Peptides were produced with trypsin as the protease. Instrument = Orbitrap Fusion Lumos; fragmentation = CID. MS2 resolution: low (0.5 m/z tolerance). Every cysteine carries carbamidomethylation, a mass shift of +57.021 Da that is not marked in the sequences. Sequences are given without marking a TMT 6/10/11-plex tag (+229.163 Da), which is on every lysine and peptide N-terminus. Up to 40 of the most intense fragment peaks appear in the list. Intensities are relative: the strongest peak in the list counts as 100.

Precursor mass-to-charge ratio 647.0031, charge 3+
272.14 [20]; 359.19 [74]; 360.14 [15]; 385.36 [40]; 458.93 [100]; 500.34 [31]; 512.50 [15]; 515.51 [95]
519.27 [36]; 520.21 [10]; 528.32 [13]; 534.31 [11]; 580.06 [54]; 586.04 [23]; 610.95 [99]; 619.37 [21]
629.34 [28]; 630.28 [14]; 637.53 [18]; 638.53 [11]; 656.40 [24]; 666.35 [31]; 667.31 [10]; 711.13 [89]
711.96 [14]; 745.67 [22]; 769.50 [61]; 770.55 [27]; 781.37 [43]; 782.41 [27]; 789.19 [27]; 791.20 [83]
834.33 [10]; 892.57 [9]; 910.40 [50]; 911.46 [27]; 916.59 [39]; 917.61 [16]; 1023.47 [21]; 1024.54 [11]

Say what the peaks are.
272.14: y2 +PR, 359.19: y3 +S, 519.27: y4 +C, 666.35: y5 +F, 781.37: y6 +D, 910.40: y7 +E, 1023.47: y8 +L, 512.50: y8²⁺, 586.04: y9²⁺ +F, 528.32: b3 +NLA, 656.40: b4 +Q, 769.50: b5 +I, 916.59: b6 +F, 515.51: b7²⁺ +L, 580.06: b8²⁺ +E, 637.53: b9²⁺ +D, 711.13: b10²⁺ +F, 791.20: b11²⁺ +C, 834.33: b12²⁺ +S, 500.34: a3, 360.14: y3 M+1, 520.21: y4 M+1, 667.31: y5 M+1, 770.55: b5 M+1, 782.41: y6 M+1, 911.46: y7 M+1, 917.61: b6 M+1, 1024.54: y8 M+1

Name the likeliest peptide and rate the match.
- NLAQIFLEDFCSPR (prob. 0.99)

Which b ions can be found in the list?
b3, b4, b5, b6, b7, b8, b9, b10, b11 and b12.

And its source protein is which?
Armadillo repeat-containing protein 7 (ARMC7, Q9H6L4), residues 158 to 171.

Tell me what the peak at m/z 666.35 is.
m/z 666.35: y5, the last 5 residues (FCSPR), charge 1+.

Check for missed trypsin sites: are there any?
It has none.